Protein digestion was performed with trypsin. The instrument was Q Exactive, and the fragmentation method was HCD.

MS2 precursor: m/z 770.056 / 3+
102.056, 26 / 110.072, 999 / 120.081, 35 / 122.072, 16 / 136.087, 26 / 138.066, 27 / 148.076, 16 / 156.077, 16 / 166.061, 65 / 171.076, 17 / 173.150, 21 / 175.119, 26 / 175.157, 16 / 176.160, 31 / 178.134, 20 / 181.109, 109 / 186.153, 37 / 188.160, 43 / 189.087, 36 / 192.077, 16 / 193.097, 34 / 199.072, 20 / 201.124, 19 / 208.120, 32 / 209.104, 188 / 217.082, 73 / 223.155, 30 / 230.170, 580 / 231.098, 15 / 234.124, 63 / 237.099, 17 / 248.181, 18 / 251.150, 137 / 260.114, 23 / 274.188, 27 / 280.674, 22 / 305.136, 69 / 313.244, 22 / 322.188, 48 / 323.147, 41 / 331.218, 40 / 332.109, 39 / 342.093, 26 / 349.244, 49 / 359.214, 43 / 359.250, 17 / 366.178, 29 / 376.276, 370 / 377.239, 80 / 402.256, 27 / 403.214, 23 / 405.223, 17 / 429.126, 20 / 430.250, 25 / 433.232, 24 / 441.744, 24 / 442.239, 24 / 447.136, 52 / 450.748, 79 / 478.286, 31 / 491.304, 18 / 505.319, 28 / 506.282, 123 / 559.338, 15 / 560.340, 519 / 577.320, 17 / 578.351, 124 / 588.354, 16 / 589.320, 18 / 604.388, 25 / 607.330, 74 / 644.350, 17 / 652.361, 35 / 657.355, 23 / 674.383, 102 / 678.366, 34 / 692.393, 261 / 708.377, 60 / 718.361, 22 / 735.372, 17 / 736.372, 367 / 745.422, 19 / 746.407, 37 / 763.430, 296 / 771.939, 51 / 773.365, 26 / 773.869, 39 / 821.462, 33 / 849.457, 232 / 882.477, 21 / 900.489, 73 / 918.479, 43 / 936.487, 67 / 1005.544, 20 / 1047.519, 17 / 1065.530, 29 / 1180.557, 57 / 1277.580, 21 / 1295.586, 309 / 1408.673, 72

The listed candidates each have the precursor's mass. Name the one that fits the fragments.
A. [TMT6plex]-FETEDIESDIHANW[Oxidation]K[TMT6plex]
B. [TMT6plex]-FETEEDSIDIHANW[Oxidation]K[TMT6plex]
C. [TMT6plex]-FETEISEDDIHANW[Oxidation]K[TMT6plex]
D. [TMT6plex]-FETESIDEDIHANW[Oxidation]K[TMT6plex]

Answer C: [TMT6plex]-FETEISEDDIHANW[Oxidation]K[TMT6plex]. b and y ions matched to peaks: 14 for A, 14 for B, 17 for C and 15 for D.

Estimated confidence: 0.90
Identified fragments: Imm-E (102.056) | Imm-H (110.072) | Imm-F (120.081) | int(HA-CO) (181.109) | int(SE-CO) (189.087) | int(SE-H2O) (199.072) | int(IS) (201.124) | int(HA) (209.104) | int(SE) (217.082) | int(IH-CO) (223.155) | cleaved tag (230.170) | int(ET) (231.098) | int(IH) (251.150) | int(IHA) (322.188) | int(HAN) (323.147) | int(SED) (332.109) | a1 (349.244) | y1-NH3 (359.250) | int(DIH) (366.178) | y1 (376.276) | b1 (377.239) | y5-NH3^2+ (442.239) | int(SEDD) (447.136) | y5^2+ (450.748) | a2 (478.286) | b2 (506.282) | y2-H2O (560.340) | y2 (578.351) | b3-H2O (589.320) | b3 (607.330) | y3-H2O (674.383) | y3 (692.393) | a4 (708.377) | b4-H2O (718.361) | b4 (736.372) | y4-H2O (745.422) | y4-NH3 (746.407) | y4 (763.430) | b11^2+ (773.365) | b11^2+ M+1 (773.869) | a5 (821.462) | b5 (849.457) | y5 (900.489) | b6-H2O (918.479) | b6 (936.487) | b7-H2O (1047.519) | b7 (1065.530) | b8 (1180.557) | b9-H2O (1277.580) | b9 (1295.586) | b10 (1408.673)